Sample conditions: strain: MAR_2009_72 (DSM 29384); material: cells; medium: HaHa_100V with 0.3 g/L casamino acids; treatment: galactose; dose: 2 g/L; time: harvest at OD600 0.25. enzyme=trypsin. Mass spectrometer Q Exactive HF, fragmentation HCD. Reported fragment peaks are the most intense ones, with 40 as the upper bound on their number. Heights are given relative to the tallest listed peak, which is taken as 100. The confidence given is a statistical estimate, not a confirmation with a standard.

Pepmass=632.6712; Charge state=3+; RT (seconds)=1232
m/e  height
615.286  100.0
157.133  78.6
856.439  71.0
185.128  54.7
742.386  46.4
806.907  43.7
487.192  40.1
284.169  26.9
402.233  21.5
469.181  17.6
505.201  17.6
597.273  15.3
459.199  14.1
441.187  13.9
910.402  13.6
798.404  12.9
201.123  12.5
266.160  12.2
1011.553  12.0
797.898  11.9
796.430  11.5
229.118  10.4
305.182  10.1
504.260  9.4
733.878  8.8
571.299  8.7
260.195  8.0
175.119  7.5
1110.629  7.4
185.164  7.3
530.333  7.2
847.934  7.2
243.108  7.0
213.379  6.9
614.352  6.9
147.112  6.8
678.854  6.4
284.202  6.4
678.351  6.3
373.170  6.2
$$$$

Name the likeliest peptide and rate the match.
AIVEGANMVSKHEKPSAK
Match confidence: 99%

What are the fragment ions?
147.112 (y1+) | 157.133 (a2+) | 185.128 (b2+) | 201.123 (y2-NH3+) | 229.118 (internal VE) | 243.108 (internal GAN) | 266.160 (internal KH) | 305.182 (y3+) | 402.233 (y4+) | 530.333 (y5+) | 571.299 (y16+++) | 678.351 (y12++) | 678.854 (y12++ M+1) | 733.878 (y14-NH3++) | 742.386 (y14++) | 796.430 (y7+) | 797.898 (y15-H2O++) | 798.404 (y15-NH3++) | 806.907 (y15++) | 847.934 (y16-NH3++) | 856.439 (y16++) | 1011.553 (y9+) | 1110.629 (y10+)